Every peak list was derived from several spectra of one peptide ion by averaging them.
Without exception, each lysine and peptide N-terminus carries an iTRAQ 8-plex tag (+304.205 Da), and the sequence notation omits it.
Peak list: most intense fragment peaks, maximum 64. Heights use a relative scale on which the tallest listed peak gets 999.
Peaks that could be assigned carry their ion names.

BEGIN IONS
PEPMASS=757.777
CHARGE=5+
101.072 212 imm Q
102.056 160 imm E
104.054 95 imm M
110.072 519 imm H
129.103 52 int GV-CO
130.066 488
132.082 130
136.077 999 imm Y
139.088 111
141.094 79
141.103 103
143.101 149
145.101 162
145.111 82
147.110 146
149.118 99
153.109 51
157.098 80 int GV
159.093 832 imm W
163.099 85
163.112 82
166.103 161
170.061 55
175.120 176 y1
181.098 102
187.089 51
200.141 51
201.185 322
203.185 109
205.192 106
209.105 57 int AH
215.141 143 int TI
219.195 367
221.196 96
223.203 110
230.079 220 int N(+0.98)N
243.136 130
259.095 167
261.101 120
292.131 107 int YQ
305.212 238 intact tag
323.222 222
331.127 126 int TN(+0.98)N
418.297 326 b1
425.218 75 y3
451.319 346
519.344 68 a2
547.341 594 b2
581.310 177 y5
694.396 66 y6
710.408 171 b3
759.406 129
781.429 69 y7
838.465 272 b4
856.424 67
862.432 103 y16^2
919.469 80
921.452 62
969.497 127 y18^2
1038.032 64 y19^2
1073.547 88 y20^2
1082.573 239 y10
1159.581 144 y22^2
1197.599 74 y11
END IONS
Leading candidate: LEYQWTN(+0.98)NIGDAHTIGTRPDN(+0.98)GMLSLGVSYR, probability 55% or LEYQWTNN(+0.98)IGDAHTIGTRPDN(+0.98)GMLSLGVSYR, probability 40%
Too few site-determining ions to place the modification firmly.
Protein match: Outer membrane protein A (ompA, P0A910)
Species: Escherichia coli

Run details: The sample was taken from Escherichia coli. Fragmentation mode: HCD.